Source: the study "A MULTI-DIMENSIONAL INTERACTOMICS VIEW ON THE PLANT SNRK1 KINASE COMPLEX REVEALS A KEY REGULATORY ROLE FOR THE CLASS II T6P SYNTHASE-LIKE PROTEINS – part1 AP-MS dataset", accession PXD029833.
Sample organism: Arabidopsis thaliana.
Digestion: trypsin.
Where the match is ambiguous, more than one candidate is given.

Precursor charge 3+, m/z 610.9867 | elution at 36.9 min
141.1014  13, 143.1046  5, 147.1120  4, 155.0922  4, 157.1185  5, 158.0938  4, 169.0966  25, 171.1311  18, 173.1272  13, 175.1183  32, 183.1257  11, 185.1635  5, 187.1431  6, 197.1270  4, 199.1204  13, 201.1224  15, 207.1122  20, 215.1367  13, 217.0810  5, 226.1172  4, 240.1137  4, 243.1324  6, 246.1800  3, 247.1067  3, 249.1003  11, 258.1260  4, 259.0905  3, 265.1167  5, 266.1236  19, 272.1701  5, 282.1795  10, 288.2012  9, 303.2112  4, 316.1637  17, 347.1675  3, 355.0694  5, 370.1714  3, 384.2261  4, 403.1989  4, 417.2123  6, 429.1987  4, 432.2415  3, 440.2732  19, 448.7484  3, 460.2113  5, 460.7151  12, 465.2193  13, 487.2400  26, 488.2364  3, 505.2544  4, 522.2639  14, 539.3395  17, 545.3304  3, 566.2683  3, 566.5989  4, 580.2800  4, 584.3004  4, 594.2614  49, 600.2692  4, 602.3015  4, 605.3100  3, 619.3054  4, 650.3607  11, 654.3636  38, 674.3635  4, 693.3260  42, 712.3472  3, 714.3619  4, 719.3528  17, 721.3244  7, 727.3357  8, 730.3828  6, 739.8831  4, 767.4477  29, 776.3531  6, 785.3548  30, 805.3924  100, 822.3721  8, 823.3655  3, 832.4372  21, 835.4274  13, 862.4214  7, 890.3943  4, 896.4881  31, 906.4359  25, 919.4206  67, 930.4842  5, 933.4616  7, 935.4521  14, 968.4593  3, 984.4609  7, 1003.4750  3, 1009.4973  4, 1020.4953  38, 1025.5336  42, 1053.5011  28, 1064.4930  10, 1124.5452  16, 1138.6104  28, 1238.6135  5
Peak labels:
y1-NH3	158.0938
y1	175.1183
b2-NH3	249.1003
b2	266.1236
y2	303.2112
b6++	347.1675
y6++	384.2261
y3	440.2732
y7++	448.7484
b4	465.2193
y4	539.3395
a5	566.2683
b10-H2O++	580.2800
b5	594.2614
parent-NH3+++	605.3100
y5	654.3636
b6	693.3260
y6	767.4477
y7	896.4881
b8	935.4521
y8	1025.5336
b9	1064.4930
y9	1138.6104
Hits:
#1 HQAQEVLEELDVHKR (prob. 99%)
Modified residues: none
Elemental formula: C78H127N25O26
Monoisotopic mass: 1829.9384 Da
Intensity explained: 34%
Order not fixed by the main ion series: H1-Q2, A3-Q4